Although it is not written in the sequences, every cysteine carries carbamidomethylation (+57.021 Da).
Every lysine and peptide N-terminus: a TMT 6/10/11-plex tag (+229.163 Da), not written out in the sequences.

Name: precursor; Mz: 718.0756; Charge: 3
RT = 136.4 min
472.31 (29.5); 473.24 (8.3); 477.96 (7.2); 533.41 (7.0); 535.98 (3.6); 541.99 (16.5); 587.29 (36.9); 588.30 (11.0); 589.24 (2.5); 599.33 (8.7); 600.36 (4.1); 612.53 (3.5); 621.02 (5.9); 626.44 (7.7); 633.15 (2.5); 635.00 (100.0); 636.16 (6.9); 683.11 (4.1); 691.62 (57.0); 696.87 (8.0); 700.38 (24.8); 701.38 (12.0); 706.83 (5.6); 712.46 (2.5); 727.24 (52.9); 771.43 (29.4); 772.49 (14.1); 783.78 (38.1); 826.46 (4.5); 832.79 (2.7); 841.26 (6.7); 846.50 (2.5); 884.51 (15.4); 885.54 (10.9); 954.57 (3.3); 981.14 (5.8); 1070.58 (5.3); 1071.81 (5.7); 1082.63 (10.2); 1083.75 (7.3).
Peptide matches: {"QLQLNQQWLALDPTVR": "very high"}
PTMs: only the fixed ones
Formula: C94[13C]4H159N26[15N]O27
Calculated monoisotopic mass: 2151.2003 Da
Precursor error: +2.2 ppm
Explained intensity: 86%
Bonds covered: 10 of 15
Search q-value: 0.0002
Organism: Paratrimastix pyriformis
Precursor neutral mass: 2151.205 Da
Residues the ladder does not order: Q1-Q3, P13-R16
Explained peaks:
y4	472.31
y5	587.29
y6	700.38
y7	771.43
y8	884.51
y9	1070.58
y9^2	535.98
b3	599.33
b4	712.46
b5	826.46
b6	954.57
b7	1082.63
b7^2	541.99
b8^2	635.00
b9^2	691.62
b10^2	727.24
b11^2	783.78
y4+i	473.24
y5+i	588.30
b3+i	600.36
y6+i	701.38
y7+i	772.49
y8+i	885.54
b7+i	1083.75

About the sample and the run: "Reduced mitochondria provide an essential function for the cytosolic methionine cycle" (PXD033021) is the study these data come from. The sample originates from Paratrimastix pyriformis. Recorded for this sample: material: cells; tmt channels: differential centrifugation subcellular fractions (LOPIT). Proteolysis: trypsin. Note that the data were acquired on Orbitrap Fusion with CID fragmentation. MS2 resolution: low (0.5 m/z tolerance).